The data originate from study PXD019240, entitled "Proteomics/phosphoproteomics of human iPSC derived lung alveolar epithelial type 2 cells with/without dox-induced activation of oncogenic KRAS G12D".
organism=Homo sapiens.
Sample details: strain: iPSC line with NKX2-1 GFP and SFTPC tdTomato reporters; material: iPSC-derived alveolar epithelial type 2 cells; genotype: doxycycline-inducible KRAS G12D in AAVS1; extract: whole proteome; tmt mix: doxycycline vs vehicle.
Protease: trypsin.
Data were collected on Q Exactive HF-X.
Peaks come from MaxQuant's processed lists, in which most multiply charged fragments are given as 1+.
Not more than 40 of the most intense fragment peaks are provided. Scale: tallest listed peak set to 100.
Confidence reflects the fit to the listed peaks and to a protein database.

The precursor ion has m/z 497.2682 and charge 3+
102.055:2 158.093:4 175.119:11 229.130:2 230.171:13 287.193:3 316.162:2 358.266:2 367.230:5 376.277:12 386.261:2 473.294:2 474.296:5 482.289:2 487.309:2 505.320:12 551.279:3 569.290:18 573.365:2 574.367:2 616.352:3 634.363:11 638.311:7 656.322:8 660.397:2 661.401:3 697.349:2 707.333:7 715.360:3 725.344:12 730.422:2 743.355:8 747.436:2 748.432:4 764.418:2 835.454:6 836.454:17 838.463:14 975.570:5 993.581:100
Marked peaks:
ion	m/z
y1	376.28
y2	505.32
y3	634.36
b1	367.23
b3	569.29
b4	656.32
b5	743.36
y1-H2O	358.27
y2-H2O	487.31
y3-H2O	616.35
y4-NH3	730.42
b3-H2O	551.28
b4-H2O	638.31
b5-H2O	725.34
a5	715.36
imm. E	102.06
cleaved tag	230.17
Candidate: [TMT6plex]-HSDSSLEEK[TMT6plex] (prob. 99%)
PTMs: a TMT 6/10/11-plex tag on the N-terminus and a TMT 6/10/11-plex tag on K9
Calculated mass: 1488.7826 Da
Precursor mass error: +0.1 ppm
Bond coverage: 7 of 8
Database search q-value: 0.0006
Protein: Rho guanine nucleotide exchange factor 16 (ARHGEF16, Q5VV41)
Species: Homo sapiens